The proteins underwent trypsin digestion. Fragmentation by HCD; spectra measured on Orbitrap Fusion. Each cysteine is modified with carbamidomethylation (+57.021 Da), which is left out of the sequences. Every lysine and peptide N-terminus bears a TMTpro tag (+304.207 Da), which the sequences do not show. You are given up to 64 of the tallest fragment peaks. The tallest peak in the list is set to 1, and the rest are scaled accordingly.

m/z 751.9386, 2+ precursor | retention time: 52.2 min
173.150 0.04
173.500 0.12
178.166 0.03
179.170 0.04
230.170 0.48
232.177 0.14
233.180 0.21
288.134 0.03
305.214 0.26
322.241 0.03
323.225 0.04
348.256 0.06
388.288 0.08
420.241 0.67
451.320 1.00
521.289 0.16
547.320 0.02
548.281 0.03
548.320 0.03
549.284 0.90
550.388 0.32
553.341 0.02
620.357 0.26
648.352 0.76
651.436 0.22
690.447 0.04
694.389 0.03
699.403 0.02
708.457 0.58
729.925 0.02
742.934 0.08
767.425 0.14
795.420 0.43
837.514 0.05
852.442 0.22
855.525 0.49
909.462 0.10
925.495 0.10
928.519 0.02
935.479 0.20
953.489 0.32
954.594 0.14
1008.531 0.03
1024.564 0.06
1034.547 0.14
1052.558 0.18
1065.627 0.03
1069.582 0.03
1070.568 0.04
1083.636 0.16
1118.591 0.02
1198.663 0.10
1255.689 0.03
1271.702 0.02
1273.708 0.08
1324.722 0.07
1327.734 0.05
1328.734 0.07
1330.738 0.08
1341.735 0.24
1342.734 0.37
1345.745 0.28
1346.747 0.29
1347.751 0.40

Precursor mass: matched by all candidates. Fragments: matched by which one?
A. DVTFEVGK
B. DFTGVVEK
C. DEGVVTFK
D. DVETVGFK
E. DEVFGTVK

E
Per candidate, the matched b and y ions number 6 for A, 4 for B, 6 for C, 6 for D and 14 for E.

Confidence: firm
Peaks accounted for: y1 451.32, y2 550.39, y3 651.44, y4 708.46, y5 855.53, y6 954.59, y7 1083.64, b1 420.24, b2 549.28, b3 648.35, b4 795.42, b5 852.44, b6 953.49, b7 1052.56, y4-H2O 690.45, y5-H2O 837.51, y7-H2O 1065.63, b6-H2O 935.48, b7-H2O 1034.55, a2 521.29, a3 620.36, a4 767.43, a6 925.50, a7 1024.56, p-H2O²⁺ 742.93, intact tag 305.21